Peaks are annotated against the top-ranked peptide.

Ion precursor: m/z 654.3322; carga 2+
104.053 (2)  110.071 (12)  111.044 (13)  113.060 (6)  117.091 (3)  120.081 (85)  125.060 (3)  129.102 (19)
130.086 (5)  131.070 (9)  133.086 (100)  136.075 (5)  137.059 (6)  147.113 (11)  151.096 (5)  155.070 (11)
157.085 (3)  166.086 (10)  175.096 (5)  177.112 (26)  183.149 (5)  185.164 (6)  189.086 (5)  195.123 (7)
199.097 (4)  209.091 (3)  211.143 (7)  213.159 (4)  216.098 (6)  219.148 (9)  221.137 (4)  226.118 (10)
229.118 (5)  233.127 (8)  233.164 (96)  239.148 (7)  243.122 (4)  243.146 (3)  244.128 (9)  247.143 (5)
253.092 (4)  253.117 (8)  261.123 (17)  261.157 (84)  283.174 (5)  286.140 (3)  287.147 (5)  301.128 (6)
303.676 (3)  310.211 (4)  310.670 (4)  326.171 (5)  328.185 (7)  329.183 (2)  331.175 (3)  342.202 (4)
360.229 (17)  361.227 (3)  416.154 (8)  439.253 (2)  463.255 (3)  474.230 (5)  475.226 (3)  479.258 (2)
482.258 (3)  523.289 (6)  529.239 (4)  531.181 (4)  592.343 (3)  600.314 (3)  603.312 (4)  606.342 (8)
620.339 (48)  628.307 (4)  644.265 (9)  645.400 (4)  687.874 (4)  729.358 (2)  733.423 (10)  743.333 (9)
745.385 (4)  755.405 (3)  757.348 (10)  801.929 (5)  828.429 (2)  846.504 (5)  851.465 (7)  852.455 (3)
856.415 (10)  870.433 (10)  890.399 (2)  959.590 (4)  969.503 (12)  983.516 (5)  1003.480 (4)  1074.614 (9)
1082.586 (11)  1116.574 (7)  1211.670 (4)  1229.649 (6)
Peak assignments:
- imm(M), 104.053
- imm(F), 120.081
- y1, 166.086
- b2, 229.118
- y2, 253.117
- b3, 326.171
- b4, 439.253
Assignment: IDPLVGDLMTSF - 0.30
Measured neutral mass: 1306.650 Da

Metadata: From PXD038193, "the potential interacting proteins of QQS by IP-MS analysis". The sample comes from Arabidopsis thaliana. Sample conditions: material: anthers; time: flower stage 12-15; genotype: QQS overexpression (35S:QQS-Flag); extract: anti-FLAG immunoprecipitation. The digest was prepared with trypsin. Acquisition: HCD on LTQ.